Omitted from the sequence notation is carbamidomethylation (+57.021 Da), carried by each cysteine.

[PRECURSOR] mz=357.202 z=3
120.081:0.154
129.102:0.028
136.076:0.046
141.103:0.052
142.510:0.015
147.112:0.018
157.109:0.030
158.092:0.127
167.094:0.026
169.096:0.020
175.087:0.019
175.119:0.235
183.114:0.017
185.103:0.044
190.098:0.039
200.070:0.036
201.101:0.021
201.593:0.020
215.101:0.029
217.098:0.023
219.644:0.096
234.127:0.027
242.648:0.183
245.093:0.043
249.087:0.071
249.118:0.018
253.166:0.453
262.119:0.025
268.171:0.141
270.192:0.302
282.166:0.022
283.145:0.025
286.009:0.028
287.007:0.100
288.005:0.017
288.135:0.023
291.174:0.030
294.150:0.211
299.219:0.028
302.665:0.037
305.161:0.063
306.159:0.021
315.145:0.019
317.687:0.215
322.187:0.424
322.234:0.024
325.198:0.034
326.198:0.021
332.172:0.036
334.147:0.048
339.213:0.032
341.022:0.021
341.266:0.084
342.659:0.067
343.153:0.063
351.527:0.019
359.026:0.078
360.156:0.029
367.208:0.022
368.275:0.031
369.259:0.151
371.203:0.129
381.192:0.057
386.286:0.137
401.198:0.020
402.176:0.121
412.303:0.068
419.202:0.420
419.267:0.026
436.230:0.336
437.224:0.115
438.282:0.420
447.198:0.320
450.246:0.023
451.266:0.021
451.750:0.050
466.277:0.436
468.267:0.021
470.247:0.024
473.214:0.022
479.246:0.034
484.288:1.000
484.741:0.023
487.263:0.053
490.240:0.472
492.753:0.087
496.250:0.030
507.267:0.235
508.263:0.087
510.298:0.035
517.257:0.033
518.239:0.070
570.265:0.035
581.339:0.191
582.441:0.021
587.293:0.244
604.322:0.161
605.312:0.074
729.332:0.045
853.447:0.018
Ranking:
#1 LRVD[Dehydrated]PANFR (fairly high)
PTMs: dehydration on D4
Monoisotopic mass: 1068.5829 Da
Bond coverage: 7 of 8
Protein match: Globin domain-containing protein (LOC127357144, A0A8P4KR17)
Measured neutral mass: 1068.584 Da
Ions assigned:
120.081: Imm-F
141.103: internal PA-28
157.109: y1-18
158.092: y1-17
169.096: internal PA
175.119: y1
253.166: b2-17
262.119: internal NF
270.192: b2
282.166: b5(2+)
294.150: y5-17(2+)
302.665: y5(2+)
305.161: y2-17
317.687: b6(2+)
322.187: y2
341.266: a3
342.659: y6-17(2+)
351.527: precursor-17(3+)
369.259: b3
419.202: y3-17
436.230: y3
438.282: a4
450.246: internal RVD[Dehydrated]P
466.277: b4
470.247: y8-17(2+)
490.240: y4-17
507.267: y4
587.293: y5-17
604.322: y5

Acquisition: Origin (species): Dicentrarchus labrax. The sample was digested using trypsin. These spectra were measured on Orbitrap Exploris 480.